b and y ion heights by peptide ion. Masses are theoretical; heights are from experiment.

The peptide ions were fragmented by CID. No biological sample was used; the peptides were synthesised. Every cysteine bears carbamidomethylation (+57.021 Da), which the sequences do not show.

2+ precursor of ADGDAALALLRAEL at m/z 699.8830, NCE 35
261.145 3 [y2]
332.182 6 [y3]
359.120 4 [b4]
430.157 4 [b5]
485.308 2 [y9++]
488.283 29 [y4]
501.194 6 [b6]
520.827 3 [y10++]
534.296 19 [b11++]
569.814 28 [b12++]
578.340 7 [y11++]
601.367 26 [y5]
606.851 7 [y12++]
614.278 16 [b7]
634.336 100 [b13++]
664.364 9 [y13++]
685.315 16 [b8]
714.451 18 [y6]
785.488 22 [y7]
798.399 17 [b9]
898.572 15 [y8]
911.483 22 [b10]
969.609 7 [y9]
1040.646 4 [y10]
1067.584 25 [b11]
1138.621 16 [b12]
1155.673 4 [y11]
1267.664 3 [b13]

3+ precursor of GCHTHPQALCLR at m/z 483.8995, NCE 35
175.119 2 [y1]
218.059 3 [b2]
288.203 1 [y2]
297.116 3 [b5++]
355.118 3 [b3]
409.672 4 [b7++]
429.237 100 [y7++]
445.190 4 [b8++]
448.234 42 [y3]
456.166 5 [b4]
497.766 4 [y8++]
501.732 1 [b9++]
548.290 15 [y9++]
561.318 5 [y4]
593.225 33 [b5]
616.819 44 [y10++]
632.355 24 [y5]
638.290 3 [b11++]
760.413 2 [y6]
857.466 4 [y7]

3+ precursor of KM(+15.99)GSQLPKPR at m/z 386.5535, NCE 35
175.119 4 [y1]
249.163 31 [y4++]
272.172 15 [y2]
274.628 4 [b5++]
276.138 1 [b2]
305.705 6 [y5++]
331.171 3 [b6++]
333.159 3 [b3]
369.735 3 [y6++]
379.697 9 [b7++]
400.267 5 [y3]
413.251 4 [y7++]
420.191 3 [b4]
441.761 27 [y8++]
492.271 2 [b9++]
497.319 73 [y4]
515.279 100 [y9++]
548.250 23 [b5]
610.404 3 [y5]
661.334 7 [b6]

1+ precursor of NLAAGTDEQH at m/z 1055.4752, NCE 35
299.171 2 [b3]
413.178 11 [y3]
427.230 2 [b5]
528.205 25 [y4]
629.253 10 [y5]
643.305 11 [b7]
686.274 54 [y6]
757.311 100 [y7]
772.347 27 [b8]
828.348 88 [y8]
900.406 40 [b9]
941.432 19 [y9]

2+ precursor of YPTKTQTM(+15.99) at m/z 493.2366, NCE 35
166.053 4 [y1]
261.123 20 [b2]
267.101 6 [y2]
362.171 3 [b3]
363.179 3 [y6++]
410.714 2 [b7++]
411.705 100 [y7++]
624.302 8 [y5]
719.372 5 [b6]
725.350 46 [y6]
820.420 8 [b7]
822.403 12 [y7]

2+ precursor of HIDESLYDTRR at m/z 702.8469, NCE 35
251.150 18 [b2]
331.220 3 [y2]
348.172 27 [b6++]
366.177 24 [b3]
412.225 2 [y6++]
432.268 63 [y3]
455.741 8 [y7++]
487.217 1 [b8++]
495.220 18 [b4]
520.262 69 [y8++]
547.295 9 [y4]
577.775 32 [y9++]
582.252 9 [b5]
615.791 5 [b10++]
634.318 22 [y10++]
695.336 10 [b6]
710.358 2 [y5]
823.442 4 [y6]
858.399 13 [b7]
910.474 16 [y7]
973.426 100 [b8]
1039.517 29 [y8]
1074.474 2 [b9]
1154.544 12 [y9]
1230.575 34 [b10]
1267.628 1 [y10]

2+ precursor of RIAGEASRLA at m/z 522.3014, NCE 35
203.139 5 [y2]
270.192 3 [b2]
299.669 1 [b6++]
341.230 6 [b3]
343.185 2 [b7++]
359.240 1 [y3]
387.709 1 [y8++]
398.251 9 [b4]
421.236 100 [b8++]
444.251 2 [y9++]
446.272 5 [y4]
477.778 14 [b9++]
517.309 23 [y5]
527.294 15 [b5]
598.331 19 [b6]
646.352 2 [y6]
685.363 11 [b7]
703.373 12 [y7]
774.410 20 [y8]
887.495 21 [y9]

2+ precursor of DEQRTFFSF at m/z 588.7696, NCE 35
166.086 3 [y1]
245.077 6 [b2]
253.118 57 [y2]
373.135 2 [b3]
400.187 35 [y3]
462.714 10 [b7++]
466.735 5 [y7++]
506.230 53 [b8++]
529.237 17 [b4]
531.256 3 [y8++]
547.255 10 [y4]
630.284 14 [b5]
648.303 8 [y5]
777.353 60 [b6]
804.404 9 [y6]
924.421 100 [b7]
932.462 12 [y7]
1011.453 36 [b8]

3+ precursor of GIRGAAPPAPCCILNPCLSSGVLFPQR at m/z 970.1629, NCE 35
312.185 2 [b7++]
327.214 2 [b3]
360.711 1 [b8++]
384.235 1 [b4]
400.230 36 [y3]
455.272 2 [b5]
495.772 2 [y9++]
524.771 1 [b11++]
526.310 22 [b6]
547.299 37 [y4]
604.787 2 [b12++]
632.329 1 [y11++]
660.383 24 [y5]
661.329 15 [b13++]
680.856 32 [y12++]
717.871 29 [b14++]
720.415 2 [b8]
737.877 7 [y13++]
759.451 6 [y6]
774.892 37 [b15++]
791.452 28 [b9]
794.419 2 [y14++]
816.473 14 [y7]
823.419 3 [b16++]
850.961 2 [y15++]
888.505 2 [b10]
903.505 22 [y8]
930.977 4 [y16++]
959.976 16 [b18++]
990.537 18 [y9]
1003.492 9 [b19++]
1047.008 3 [b20++]
1048.536 6 [b11]
1059.518 32 [y18++]
1075.519 7 [b21++]
1095.037 1 [y19++]
1103.621 7 [y10]
1125.053 29 [b22++]
1143.563 2 [y20++]
1181.595 57 [b23++]
1192.090 54 [y21++]
1227.608 6 [y22++]
1255.129 100 [b24++]
1263.651 4 [y11]
1291.637 1 [y24++]
1303.656 2 [b25++]
1321.650 3 [b13]
1360.704 54 [y12]
1367.685 7 [b26++]
1434.734 6 [b14]
1474.747 15 [y13]
1548.777 12 [b15]
1587.831 4 [y14]

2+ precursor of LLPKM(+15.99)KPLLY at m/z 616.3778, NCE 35
227.175 2 [b2]
295.165 1 [y2]
364.230 2 [b6++]
412.757 25 [b7++]
469.299 1 [b8++]
503.294 100 [y8++]
505.302 3 [y4]
525.841 3 [b9++]
559.836 3 [y9++]
599.359 1 [b5]
727.453 2 [b6]
780.432 4 [y6]
824.506 7 [b7]
1005.580 10 [y8]